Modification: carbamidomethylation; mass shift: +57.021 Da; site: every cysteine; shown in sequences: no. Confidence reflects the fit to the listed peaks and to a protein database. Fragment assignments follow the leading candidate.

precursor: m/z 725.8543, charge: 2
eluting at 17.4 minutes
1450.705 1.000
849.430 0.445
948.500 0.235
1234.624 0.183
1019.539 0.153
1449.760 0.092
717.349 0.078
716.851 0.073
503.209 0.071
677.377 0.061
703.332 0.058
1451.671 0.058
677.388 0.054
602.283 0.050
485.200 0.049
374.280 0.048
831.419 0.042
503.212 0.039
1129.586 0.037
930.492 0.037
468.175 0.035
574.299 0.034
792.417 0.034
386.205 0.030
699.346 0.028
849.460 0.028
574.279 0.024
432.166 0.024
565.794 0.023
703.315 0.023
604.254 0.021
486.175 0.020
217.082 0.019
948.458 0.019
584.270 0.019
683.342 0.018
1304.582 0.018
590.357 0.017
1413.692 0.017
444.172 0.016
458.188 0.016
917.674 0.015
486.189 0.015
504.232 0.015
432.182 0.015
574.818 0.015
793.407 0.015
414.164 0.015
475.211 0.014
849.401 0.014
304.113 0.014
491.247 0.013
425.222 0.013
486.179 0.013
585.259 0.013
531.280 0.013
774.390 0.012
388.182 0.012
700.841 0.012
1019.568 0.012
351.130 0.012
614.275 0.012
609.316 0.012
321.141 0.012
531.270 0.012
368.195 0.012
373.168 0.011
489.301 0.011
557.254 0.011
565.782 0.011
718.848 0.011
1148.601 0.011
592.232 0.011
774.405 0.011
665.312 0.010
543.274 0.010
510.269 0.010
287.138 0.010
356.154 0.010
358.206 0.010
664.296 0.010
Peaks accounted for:
374.280: y(3)
489.301: y(4)
590.357: y(5)
677.388: y(6)
792.417: y(7)
849.430: y(8)
425.222: y(8)(2+)
948.500: y(9)
1019.539: y(10)
510.269: y(10)(2+)
574.299: y(11)(2+)
1234.624: y(12)
217.082: b(2)
304.113: b(3)
432.166: b(4)
503.209: b(5)
602.283: b(6)
1304.582: b(13)
774.405: y(7)-H2O
831.419: y(8)-H2O
930.492: y(9)-H2O
1129.586: y(11)-H2O
565.794: y(11)-NH3(2+)
414.164: b(4)-H2O
485.200: b(5)-H2O
486.179: b(5)-NH3
584.270: b(6)-H2O
585.259: b(6)-NH3
475.211: a(5)
574.279: a(6)
716.851: p-H2O(2+)
717.349: p-NH3(2+)
1450.705: p
386.205: internal-SQAV
Candidates:
- SQ(+0.98)SQAVGDSTDKVK | fairly high, 95%
Elemental formula: C58H99N17O26
Calculated monoisotopic mass: 1449.6947 Da
Precursor mass error: -0.5 ppm
Intensity explained: 76%
Backbone bonds with an ion: 11 of 13
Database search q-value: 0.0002
Protein match: Chaperonin GroEL (groL, A0A3M7TK91)
Position in protein: 132-145
Protein's organism: Chryseobacterium nematophagum
Neutral mass: 1449.694 Da

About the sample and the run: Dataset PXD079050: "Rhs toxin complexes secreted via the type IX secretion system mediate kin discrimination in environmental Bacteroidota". The sample was taken from Chryseobacterium nematophagum. The sample: material: culture supernatant (secreted proteins); time: overnight culture; extract: TCA precipitation. Protein cleavage by trypsin. Instrument of acquisition: timsTOF HT.